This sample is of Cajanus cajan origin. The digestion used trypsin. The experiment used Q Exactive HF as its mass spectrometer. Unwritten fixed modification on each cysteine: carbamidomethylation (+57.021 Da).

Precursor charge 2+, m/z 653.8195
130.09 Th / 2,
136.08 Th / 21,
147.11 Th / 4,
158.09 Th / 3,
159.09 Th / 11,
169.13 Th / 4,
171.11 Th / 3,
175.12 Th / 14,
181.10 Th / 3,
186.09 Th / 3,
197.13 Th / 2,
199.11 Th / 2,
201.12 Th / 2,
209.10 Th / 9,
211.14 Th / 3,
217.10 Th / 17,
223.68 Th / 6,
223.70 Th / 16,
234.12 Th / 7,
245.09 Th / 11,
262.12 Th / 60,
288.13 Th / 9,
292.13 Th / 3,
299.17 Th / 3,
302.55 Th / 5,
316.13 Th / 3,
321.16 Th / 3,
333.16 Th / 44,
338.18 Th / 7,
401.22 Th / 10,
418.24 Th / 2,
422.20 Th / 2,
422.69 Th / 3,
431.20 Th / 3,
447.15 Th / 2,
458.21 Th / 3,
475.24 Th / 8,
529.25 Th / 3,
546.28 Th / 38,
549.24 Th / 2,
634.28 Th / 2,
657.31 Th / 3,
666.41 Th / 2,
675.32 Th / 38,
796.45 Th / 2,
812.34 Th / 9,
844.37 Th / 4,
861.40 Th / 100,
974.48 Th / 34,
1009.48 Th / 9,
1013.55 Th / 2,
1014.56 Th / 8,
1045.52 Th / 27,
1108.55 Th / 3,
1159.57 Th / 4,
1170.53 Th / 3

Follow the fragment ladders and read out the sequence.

The 2+ precursor at m/z 653.8195 corresponds to a neutral mass of 1305.624 Da.

y-ion ladder, read starting at the C-terminus, from H2O plus a proton (19.018):
y1 175.12: +156.10 = R
y2 338.18: +163.06 = Y
y3 475.24: +137.06 = H
y4 546.28: +71.04 = A
y5 675.32: +129.04 = E
y6 861.40: +186.08 = W
y7 974.48: +113.08 = L/I
y8 1045.52: +71.04 = A
y9 1159.57: +114.05 = N
MH+ minus the last y ion: 147.06 = F

b series, read from the N-terminus, starting from a proton (1.007):
b2 262.12: +261.11 = a gap that could be F + N
b3 333.16: +71.04 = A

The match is FNALWEAHYR (calculated mass 1305.625 Da). Caveat: nothing in these steps tells L from I.

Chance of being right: 0.99
What each peak is: 175.12 (y1) | 338.18 (y2) | 475.24 (y3) | 546.28 (y4) | 675.32 (y5) | 861.40 (y6) | 431.20 (y6++) | 974.48 (y7) | 1045.52 (y8) | 1159.57 (y9) | 262.12 (b2) | 333.16 (b3) | 158.09 (y1-NH3) | 321.16 (y2-NH3) | 458.21 (y3-NH3) | 529.25 (y4-NH3) | 657.31 (y5-H2O) | 844.37 (y6-NH3) | 422.69 (y6-NH3++) | 245.09 (b2-NH3) | 316.13 (b3-NH3) | 234.12 (a2) | 186.09 (int(NA)) | 209.10 (int(AH)) | 299.17 (int(NAL)) | 136.08 (Imm-Y) | 159.09 (Imm-W)